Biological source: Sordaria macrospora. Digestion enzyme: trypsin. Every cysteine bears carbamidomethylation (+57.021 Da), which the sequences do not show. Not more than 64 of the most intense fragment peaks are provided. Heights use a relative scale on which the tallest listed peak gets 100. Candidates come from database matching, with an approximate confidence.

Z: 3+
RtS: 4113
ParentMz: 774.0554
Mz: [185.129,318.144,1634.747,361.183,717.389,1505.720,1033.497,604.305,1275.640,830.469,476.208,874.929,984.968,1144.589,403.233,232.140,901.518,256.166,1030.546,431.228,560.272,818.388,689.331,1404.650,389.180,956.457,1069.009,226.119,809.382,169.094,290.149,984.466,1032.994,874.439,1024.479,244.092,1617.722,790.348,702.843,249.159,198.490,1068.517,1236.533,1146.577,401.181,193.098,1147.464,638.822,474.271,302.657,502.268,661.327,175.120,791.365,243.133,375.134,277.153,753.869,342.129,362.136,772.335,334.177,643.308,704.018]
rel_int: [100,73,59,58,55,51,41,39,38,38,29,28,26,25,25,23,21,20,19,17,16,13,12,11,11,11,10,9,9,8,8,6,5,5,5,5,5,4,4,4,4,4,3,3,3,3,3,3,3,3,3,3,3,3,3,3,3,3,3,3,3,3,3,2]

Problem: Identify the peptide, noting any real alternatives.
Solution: AIAPGYIETEMNEALLKDEGR
Probability correct: 99%
Runners-up: nothing close

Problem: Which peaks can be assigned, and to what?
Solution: 185.129 -> b2 | 318.144 -> int(PGY) | 1634.747 -> y14 | 361.183 -> y3 | 717.389 -> y6 | 1505.720 -> y13 | 604.305 -> y5 | 1275.640 -> y11 | 830.469 -> y7 | 476.208 -> y4 | 1144.589 -> y10 | 232.140 -> y2 | 901.518 -> y8 | 256.166 -> b3 | 1030.546 -> y9 | 431.228 -> int(PGYI) | 560.272 -> int(PGYIE) | 389.180 -> int(APGY) | 226.119 -> int(APG) | 809.382 -> y14-NH3++ | 984.466 -> y17++ | 1032.994 -> y18++ | 874.439 -> y15++ | 1024.479 -> y18-NH3++ | 244.092 -> int(NE) | 1617.722 -> y14-NH3 | 702.843 -> y12++ | 249.159 -> int(YI-CO) | 1068.517 -> y19++ | 302.657 -> y5++ | 175.120 -> y1 | 243.133 -> int(IE) | 375.134 -> int(EMN) | 277.153 -> int(YI) | 362.136 -> int(TEM) | 334.177 -> int(GYI)

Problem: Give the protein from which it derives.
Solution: Ketoreductase domain-containing protein (SMACR_06813, A0A8S8ZPS9), residues 199 to 219.

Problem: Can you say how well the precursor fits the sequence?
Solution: That is an error of +1.2 ppm, since the calculated m/z is 774.0545.